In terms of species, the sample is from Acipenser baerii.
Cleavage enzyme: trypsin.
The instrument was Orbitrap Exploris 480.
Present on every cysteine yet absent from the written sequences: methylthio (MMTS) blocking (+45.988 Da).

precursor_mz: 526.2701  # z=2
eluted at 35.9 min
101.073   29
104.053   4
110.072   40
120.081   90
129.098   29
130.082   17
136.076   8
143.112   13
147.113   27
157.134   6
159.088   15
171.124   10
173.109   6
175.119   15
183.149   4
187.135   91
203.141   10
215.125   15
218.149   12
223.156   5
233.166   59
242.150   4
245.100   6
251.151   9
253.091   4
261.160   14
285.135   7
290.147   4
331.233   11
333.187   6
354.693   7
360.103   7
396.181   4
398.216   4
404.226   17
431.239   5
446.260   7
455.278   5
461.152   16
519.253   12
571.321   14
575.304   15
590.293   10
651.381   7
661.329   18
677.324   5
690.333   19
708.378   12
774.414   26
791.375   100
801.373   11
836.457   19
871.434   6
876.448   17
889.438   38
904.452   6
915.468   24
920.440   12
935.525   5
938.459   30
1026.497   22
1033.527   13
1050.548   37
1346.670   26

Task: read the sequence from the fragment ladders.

Neutral mass 1050.526 Da (precursor m/z 526.2701, 2+).

Take water plus a proton (19.018) as the start and read the y series from the C-terminus:
y1 147.113: +128.095 = K
y2 218.149: +71.036 = A
y3 331.233: +113.084 = L/I
y4 446.260: +115.027 = D
y5 575.304: +129.044 = E
y6 690.333: +115.029 = D
y7 791.375: +101.042 = T
MH+ - last y ion: 260.16 = possibly F + L/I

What the steps support is <260.16>TDEDLAK; they leave the rest open. Leu and Ile weigh the same, so both are written L.

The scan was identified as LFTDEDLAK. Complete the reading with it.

Gap 260.16 -> LF (260.152)
Whole peptide: calculated 1050.523 Da, measured 1050.526.

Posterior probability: 99%
Fragment annotation:
147.113,y1
218.149,y2
331.233,y3
446.260,y4
575.304,y5
690.333,y6
791.375,y7
261.160,b2
215.125,y4-NH3++
920.440,y8-H2O
233.166,a2
360.103,int. DED
461.152,int. TDED
120.081,imm F
Probable co-eluting peptide: TLQPLHDLAADAASR (3+), giving y1 175.119, y3 333.187, y4 404.226, y5 519.253, y6 590.293, y7 661.329, y8 774.414, y9 889.438, y10 1026.497